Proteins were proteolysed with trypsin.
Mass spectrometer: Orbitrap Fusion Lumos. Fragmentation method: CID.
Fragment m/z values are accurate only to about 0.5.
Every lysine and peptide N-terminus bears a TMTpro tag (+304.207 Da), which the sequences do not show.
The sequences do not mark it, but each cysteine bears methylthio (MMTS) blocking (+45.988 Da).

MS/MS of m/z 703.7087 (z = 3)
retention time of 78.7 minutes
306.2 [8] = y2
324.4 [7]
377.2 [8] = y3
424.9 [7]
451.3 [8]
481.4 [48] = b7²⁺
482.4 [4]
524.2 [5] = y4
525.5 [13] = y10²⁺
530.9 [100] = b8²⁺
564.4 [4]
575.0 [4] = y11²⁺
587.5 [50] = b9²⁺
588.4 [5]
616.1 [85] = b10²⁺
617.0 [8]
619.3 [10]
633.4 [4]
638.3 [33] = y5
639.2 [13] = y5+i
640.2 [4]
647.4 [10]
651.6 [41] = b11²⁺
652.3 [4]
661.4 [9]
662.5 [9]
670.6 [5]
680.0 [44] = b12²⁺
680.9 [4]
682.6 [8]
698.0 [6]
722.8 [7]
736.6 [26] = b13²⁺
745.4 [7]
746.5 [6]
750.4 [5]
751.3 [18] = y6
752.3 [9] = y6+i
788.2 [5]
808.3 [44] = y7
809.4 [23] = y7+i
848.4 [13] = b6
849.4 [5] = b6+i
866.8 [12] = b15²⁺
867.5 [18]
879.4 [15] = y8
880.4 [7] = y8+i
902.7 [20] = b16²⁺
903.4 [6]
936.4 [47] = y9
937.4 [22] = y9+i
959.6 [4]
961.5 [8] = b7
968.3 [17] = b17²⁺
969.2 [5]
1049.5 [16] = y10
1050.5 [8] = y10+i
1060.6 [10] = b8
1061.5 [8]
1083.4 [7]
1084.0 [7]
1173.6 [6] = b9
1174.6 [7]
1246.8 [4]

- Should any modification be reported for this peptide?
  Yes - oxidation on M15.

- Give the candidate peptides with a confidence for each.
  TGDAAQIVIGAGINM(ox)AMR, probability 0.99